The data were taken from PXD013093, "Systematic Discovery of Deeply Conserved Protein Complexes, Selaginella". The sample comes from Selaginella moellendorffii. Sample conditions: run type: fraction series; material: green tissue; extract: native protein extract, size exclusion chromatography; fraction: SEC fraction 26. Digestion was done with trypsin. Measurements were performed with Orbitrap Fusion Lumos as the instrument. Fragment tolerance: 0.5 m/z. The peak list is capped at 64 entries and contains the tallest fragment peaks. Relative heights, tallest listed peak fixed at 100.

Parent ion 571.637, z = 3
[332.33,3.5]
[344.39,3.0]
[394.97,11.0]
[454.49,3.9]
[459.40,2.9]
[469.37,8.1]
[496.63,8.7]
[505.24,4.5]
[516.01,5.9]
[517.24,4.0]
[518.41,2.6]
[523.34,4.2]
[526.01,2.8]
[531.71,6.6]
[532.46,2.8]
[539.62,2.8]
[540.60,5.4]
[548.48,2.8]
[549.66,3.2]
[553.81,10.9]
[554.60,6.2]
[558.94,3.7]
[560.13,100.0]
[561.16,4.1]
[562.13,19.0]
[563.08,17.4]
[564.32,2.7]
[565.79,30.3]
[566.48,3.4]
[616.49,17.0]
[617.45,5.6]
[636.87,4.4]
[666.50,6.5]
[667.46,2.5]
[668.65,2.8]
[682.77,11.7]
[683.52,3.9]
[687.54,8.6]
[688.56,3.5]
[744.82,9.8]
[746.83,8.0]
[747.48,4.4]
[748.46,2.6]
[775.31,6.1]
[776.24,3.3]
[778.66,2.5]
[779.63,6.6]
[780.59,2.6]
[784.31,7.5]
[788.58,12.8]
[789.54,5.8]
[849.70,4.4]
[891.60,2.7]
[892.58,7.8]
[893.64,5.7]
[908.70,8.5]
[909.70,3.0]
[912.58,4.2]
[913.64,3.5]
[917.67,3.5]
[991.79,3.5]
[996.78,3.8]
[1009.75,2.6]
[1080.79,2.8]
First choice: QPSKLELETAFHQGK, 99%
Chemical formula: C76H121N21O24
Intensity explained: 31%
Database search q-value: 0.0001
From protein: NAD(P)H dehydrogenase (quinone) (SELMODRAFT_151339, D8RPY6)
Protein's organism: Selaginella moellendorffii
Neutral mass: 1711.889 Da
Stretches of unproven order: Q1-P2, S3-E6, Q13-K15
Marked peaks: {"332.33": "y3", "394.97": "y7++", "459.40": "y8++", "469.37": "y4", "516.01": "y9++", "565.79": "prec-H2O+++", "616.49": "y5", "617.45": "y5 iso1", "666.50": "b6-NH3", "667.46": "b6-NH3 iso1", "682.77": "b12-H2O++", "687.54": "y6", "688.56": "y6 iso1", "744.82": "y13++", "788.58": "y7", "789.54": "y7 iso1", "917.67": "y8"}